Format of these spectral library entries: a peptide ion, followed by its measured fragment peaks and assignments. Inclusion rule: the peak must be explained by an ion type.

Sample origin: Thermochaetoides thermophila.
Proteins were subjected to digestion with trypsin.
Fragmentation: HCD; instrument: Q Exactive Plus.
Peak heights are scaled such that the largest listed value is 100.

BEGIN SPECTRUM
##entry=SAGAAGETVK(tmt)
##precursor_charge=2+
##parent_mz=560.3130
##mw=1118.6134
159.076 <11> <b2>
187.071 <3> <internal GE>
198.087 <3> <b3-H2O>
200.102 <10> <internal AGA>
216.097 <45> <b3>
230.170 <12> <whole tag>
258.108 <4> <internal AGE>
259.140 <14> <a4>
269.124 <11> <b4-H2O>
271.139 <2> <internal AGAA>
287.134 <25> <b4>
288.118 <2> <internal GET>
330.176 <5> <a5>
340.160 <10> <b5-H2O>
358.171 <10> <b5>
372.726 <4> <y5-H2O++>
376.275 <58> <y1>
397.181 <5> <b6-H2O>
475.343 <33> <y2>
526.226 <2> <b7-H2O>
551.303 <5> <prec-H2O++>
576.390 <63> <y3>
687.422 <4> <y4-H2O>
705.433 <22> <y4>
744.444 <8> <y5-H2O>
762.455 <100> <y5>
815.482 <3> <y6-H2O>
833.492 <62> <y6>
904.528 <5> <y7>
961.549 <8> <y8>
END SPECTRUM
Confidence: high

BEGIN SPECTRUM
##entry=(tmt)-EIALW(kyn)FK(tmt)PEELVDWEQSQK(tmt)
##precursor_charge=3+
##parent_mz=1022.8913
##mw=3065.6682
230.169 <100> <whole tag>
331.217 <14> <a1>
359.212 <54> <b1>
376.275 <36> <y1>
472.296 <30> <b2>
504.333 <20> <y2>
543.333 <46> <b3>
591.365 <36> <y3>
656.417 <43> <b4>
675.912 <86> <b7++>
719.424 <36> <y4>
788.959 <18> <b9++>
846.491 <29> <b5>
848.465 <31> <y5>
853.481 <38> <b10++>
910.022 <35> <b11++>
959.557 <28> <b12++>
993.554 <17> <b6>
1016.895 <18> <prec-H2O+++>
1017.071 <54> <b13++>
1017.224 <45> <prec-NH3+++>
1034.544 <63> <y6>
1037.555 <14> <y13++>
1110.107 <8> <b14++>
1110.606 <16> <b14++ M+1>
1149.571 <39> <y7>
1174.619 <11> <b15++>
1175.131 <21> <b15++ M+1>
1206.128 <12> <y15++>
1206.636 <27> <y15++ M+1>
1248.645 <14> <y8>
1249.646 <14> <y8 M+1>
1298.187 <10> <y17++>
1298.696 <22> <y17++ M+1>
1350.820 <15> <b7>
1354.735 <10> <y18++>
1355.235 <22> <y18++ M+1>
1490.763 <10> <y10>
1716.862 <12> <y12>
END SPECTRUM
Confidence: fairly high